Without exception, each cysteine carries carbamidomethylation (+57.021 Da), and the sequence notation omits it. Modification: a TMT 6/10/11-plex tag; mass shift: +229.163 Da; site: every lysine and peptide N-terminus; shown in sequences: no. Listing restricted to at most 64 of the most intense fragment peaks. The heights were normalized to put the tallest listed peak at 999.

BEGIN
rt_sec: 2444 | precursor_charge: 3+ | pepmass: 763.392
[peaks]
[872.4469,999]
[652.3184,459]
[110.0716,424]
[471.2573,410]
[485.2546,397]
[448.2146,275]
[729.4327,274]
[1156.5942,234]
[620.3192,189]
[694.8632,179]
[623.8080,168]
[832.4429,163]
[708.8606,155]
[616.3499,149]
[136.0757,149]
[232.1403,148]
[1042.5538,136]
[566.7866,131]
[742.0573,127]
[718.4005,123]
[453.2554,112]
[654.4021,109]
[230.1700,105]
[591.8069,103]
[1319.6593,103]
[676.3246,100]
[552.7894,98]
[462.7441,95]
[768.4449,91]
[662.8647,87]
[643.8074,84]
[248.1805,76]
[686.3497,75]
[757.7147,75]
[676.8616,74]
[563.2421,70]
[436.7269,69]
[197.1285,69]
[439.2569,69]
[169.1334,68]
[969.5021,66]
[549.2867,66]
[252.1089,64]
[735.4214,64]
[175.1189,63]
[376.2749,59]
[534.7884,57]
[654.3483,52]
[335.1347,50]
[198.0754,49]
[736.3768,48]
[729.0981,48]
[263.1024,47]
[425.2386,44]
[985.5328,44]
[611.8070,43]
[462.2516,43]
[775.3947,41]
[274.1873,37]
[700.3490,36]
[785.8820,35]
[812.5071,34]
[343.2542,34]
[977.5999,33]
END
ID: LM[+15.9949]LDNHYNGLPVIDSEGR (0.99)
Calculated mass: 2287.1470 Da
Bond coverage: 14 of 17
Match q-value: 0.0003
Taxon: Oceanidesulfovibrio marinus
Precursor neutral mass: 2287.154 Da
Stretches of unproven order: M2-D4, S15-E16
Annotation: y1 (175.1189), y2 (232.1403), y4 (448.2146), y5 (563.2421), y6 (676.3246), y7 (775.3947), y8 (872.4469), y8^2+ (436.7269), y9 (985.5328), y10 (1042.5538), y11 (1156.5942), y12 (1319.6593), y14^2+ (785.8820), b1 (343.2542), b4 (718.4005), b5 (832.4429), b6 (969.5021), b6^2+ (485.2546), b7^2+ (566.7866), b8^2+ (623.8080), b9^2+ (652.3184), b10^2+ (708.8606), b4-CH4SO (654.4021), b5-CH4SO (768.4449), b9-NH3^2+ (643.8074), b10-NH3^2+ (700.3490), precursor-CH4SO^3+ (742.0573), precursor-NH3^3+ (757.7147), int. PV-CO (169.1334), int. PV (197.1285), int. NH (252.1089), int. YNG (335.1347), int. PVID (425.2386), immonium H (110.0716), immonium Y (136.0757), cleaved tag (230.1700)

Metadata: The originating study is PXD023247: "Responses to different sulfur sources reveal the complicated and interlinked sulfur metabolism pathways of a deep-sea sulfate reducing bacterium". The sample was taken from Oceanidesulfovibrio marinus. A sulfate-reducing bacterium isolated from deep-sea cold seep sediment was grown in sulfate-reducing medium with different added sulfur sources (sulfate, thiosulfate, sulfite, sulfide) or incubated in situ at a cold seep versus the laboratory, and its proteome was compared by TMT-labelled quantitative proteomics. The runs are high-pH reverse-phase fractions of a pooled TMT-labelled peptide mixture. The sample: run type: fraction series; strain: CS1; material: cells. Peptides were produced with trypsin as the protease. The mass spectrometer used was Q Exactive Plus, with HCD as the fragmentation method.